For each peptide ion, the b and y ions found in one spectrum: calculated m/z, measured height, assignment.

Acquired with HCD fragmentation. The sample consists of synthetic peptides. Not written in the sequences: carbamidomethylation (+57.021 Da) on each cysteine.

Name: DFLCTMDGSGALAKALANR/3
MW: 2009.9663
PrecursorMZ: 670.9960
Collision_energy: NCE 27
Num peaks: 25
175.1190 20 y1
263.1026 519 b2
360.1990 30 y3
376.1867 190 b3
473.2831 30 y4
492.8011 20 y10++
536.2173 30 b4
536.3171 20 y11++
544.3202 70 y5
564.8278 140 y12++
622.3413 290 y13++
637.2650 10 b5
672.4152 50 y6
687.8616 410 y14++
738.3854 849 y15++
743.4523 60 y7
818.4007 999 y16++
856.5363 30 y8
874.9427 340 y17++
927.5734 20 y9
984.5949 30 y10
1071.6270 10 y11
1128.6484 40 y12
1243.6753 30 y13
1374.7158 10 y14

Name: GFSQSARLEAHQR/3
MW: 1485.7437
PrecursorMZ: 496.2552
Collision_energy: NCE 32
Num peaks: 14
175.1190 30 y1
205.0972 70 b2
256.1404 10 y4++
292.1292 10 b3
303.1775 10 y2
440.2365 10 y3
455.2543 10 y7++
490.7729 50 y8++
511.2736 40 y4
534.2889 270 y9++
598.3182 200 y10++
640.3162 10 y5
641.8342 999 y11++
753.4002 20 y6

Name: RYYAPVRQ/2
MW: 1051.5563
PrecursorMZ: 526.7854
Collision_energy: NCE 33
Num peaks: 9
147.0764 270 y1
303.1775 110 y2
453.7509 939 b7++
499.2987 250 y4
554.2722 999 b4
570.3358 290 y5
733.3992 539 y6
750.3933 559 b6
896.4625 659 y7

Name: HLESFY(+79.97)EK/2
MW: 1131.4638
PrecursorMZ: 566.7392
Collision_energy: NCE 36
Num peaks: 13
147.1128 250 y1
251.1503 999 b2
276.1554 120 y2
380.1928 120 b3
467.2249 90 b4
519.1851 509 y3
614.2933 130 b5
666.2535 230 y4
753.2855 380 y5
857.3229 120 b6
882.3281 240 y6
986.3655 40 b7
995.4122 310 y7

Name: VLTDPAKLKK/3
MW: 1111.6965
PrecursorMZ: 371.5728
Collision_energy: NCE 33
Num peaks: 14
147.1128 350 y1
213.1598 130 b2
275.2078 180 y2
342.7420 919 y6++
388.2918 170 y3
400.2554 90 y7++
429.2344 20 b4
450.7793 110 y8++
507.3213 60 y9++
516.3868 210 y4
587.4239 280 y5
684.4767 999 y6
799.5036 180 y7
900.5513 100 y8

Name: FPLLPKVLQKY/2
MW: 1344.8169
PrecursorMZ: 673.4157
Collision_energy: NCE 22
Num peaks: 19
182.0812 60 y1
245.1284 150 b2
310.1761 210 y2
358.2125 290 b3
471.2966 509 b4
494.8131 20 y8++
518.8313 20 b9++
551.3552 110 y9++
582.8788 999 b10++
599.8815 490 y10++
650.3872 40 y5
696.4443 20 b6
778.4822 20 y6
795.5127 30 b7
875.5349 789 y7
908.5968 60 b8
988.6190 130 y8
1036.6554 220 b9
1101.7030 140 y9

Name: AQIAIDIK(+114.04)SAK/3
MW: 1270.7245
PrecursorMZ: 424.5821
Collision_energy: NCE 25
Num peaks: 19
147.1128 110 y1
200.1030 999 b2
218.1499 90 y2
274.1635 30 y4++
305.1819 360 y3
313.1870 230 b3
330.7056 150 y5++
384.2242 230 b4
388.2191 70 y6++
444.7611 250 y7++
480.2797 200 y8++
497.3082 70 b5
536.8217 200 y9++
547.3198 629 y4
612.3351 120 b6
660.4039 270 y5
775.4308 949 y6
888.5149 470 y7
959.5520 350 y8